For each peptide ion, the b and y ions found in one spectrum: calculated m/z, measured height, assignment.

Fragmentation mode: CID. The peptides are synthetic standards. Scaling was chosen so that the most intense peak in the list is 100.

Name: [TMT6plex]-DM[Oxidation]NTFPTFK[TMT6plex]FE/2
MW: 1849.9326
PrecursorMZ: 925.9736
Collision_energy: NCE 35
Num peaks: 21
345.197 16 b1
492.233 2 b2
606.275 5 b3
623.339 4 y8++
652.387 16 y3
680.361 1 y9++
707.323 11 b4
753.879 2 y10++
778.913 48 b9++
799.455 10 y4
852.447 30 b10++
854.392 28 b5
900.503 6 y5
951.444 2 b6
997.556 100 y6
1052.492 4 b7
1144.624 27 y7
1199.560 8 b8
1245.672 13 y8
1359.715 10 y9
1506.750 8 y10

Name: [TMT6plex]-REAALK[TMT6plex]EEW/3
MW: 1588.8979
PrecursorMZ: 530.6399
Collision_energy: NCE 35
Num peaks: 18
193.639 2 b1++
205.097 4 y1
258.161 4 b2++
293.679 3 b3++
329.198 3 b4++
385.740 2 b5++
386.271 3 b1
410.724 17 y4++
463.182 100 y3
515.314 4 b2
564.369 8 b6++
628.890 12 b7++
657.388 1 b4
693.411 19 b8++
770.472 1 b5
820.440 3 y4
933.524 2 y5
1075.599 2 y7

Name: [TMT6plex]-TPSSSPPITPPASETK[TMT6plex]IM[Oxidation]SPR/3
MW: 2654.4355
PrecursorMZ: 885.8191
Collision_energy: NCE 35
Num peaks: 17
331.218 21 b1
539.318 8 y7++
602.335 8 b4
689.367 38 b5
731.400 4 y11++
779.927 100 y12++
830.451 17 y13++
935.519 4 y15++
984.045 38 y16++
996.556 17 b8
1027.561 4 y17++
1075.609 4 b17++
1097.604 38 b9
1149.127 4 b18++
1163.120 75 y20++
1461.793 4 y11
1558.846 17 y12

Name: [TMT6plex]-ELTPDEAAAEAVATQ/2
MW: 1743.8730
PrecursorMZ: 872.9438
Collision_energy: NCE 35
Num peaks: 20
319.161 11 y3
418.230 6 y4
472.297 11 b2
489.267 11 y5
573.345 25 b3
618.309 8 y6
689.346 8 y7
760.384 6 y8
785.424 11 b5
831.421 6 y9
914.467 8 b6
985.504 17 b7
1056.541 33 b8
1127.578 28 b9
1172.543 17 y12
1256.621 44 b10
1273.591 6 y13
1327.658 42 b11
1426.726 100 b12
1497.763 33 b13

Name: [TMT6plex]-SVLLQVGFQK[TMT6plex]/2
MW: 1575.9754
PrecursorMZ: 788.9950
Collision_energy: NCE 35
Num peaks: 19
317.202 19 b1
376.276 25 y1
416.271 34 b2
504.334 15 y2
529.355 59 b3
630.898 1 y9++
642.439 50 b4
651.403 18 y3
708.424 100 y4
770.497 76 b5
807.493 53 y5
869.566 53 b6
926.587 17 b7
935.551 44 y6
1048.635 44 y7
1073.656 13 b8
1161.719 30 y8
1201.714 14 b9
1260.788 9 y9

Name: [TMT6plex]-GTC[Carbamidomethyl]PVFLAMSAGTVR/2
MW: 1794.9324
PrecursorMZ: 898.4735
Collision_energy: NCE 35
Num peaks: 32
274.187 2 y2
287.192 5 b1
361.187 1 y7++
375.235 2 y3
388.239 14 b2
432.257 5 y4
503.294 3 y5
548.270 42 b3
576.316 12 y11++
590.326 14 y6
624.842 3 y12++
645.323 6 b4
704.857 6 y13++
721.366 21 y7
744.391 50 b5
755.381 4 y14++
792.403 43 y8
891.460 6 b6
905.487 18 y9
1004.544 40 b7
1052.556 45 y10
1075.581 37 b8
1151.624 10 y11
1206.621 21 b9
1248.677 100 y12
1293.653 12 b10
1364.690 7 b11
1408.708 27 y13
1421.712 8 b12
1509.755 10 y14
1522.760 6 b13
1621.828 9 b14

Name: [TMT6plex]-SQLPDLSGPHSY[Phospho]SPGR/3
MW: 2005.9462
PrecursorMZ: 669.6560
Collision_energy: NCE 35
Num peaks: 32
232.140 1 y2
317.202 3 b1
329.193 7 y3
330.131 2 y5++
416.225 14 y4
442.177 18 y7++
445.261 13 b2
490.703 39 y8++
519.214 25 y9++
558.345 33 b3
562.730 35 y10++
619.272 99 y11++
631.341 70 b10++
655.398 16 b4
659.255 33 y5
674.857 3 b11++
676.785 12 y12++
725.312 13 y13++
746.287 48 y6
770.425 100 b5
796.371 9 b12++
839.887 38 b13++
845.883 6 y15++
883.346 31 y7
888.414 11 b14++
916.924 22 b15++
970.541 21 b7
980.399 9 y8
1027.562 24 b8
1037.420 7 y9
1124.452 9 y10
1237.536 1 y11

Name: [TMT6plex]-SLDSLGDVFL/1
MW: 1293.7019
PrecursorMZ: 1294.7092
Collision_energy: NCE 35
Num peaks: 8
430.286 2 b2
545.313 32 b3
632.345 9 b4
745.429 12 b5
802.451 7 b6
917.478 100 b7
1016.546 58 b8
1163.615 47 b9

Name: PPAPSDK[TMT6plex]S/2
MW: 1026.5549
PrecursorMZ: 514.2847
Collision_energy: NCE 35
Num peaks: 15
195.113 9 b2
266.150 19 b3
363.203 2 b4
381.713 100 y5++
417.232 14 y6++
450.235 3 b5
461.763 15 b7++
463.308 43 y2
465.758 38 y7++
565.262 31 b6
578.335 9 y3
665.367 17 y4
762.419 100 y5
833.457 25 y6
930.509 15 y7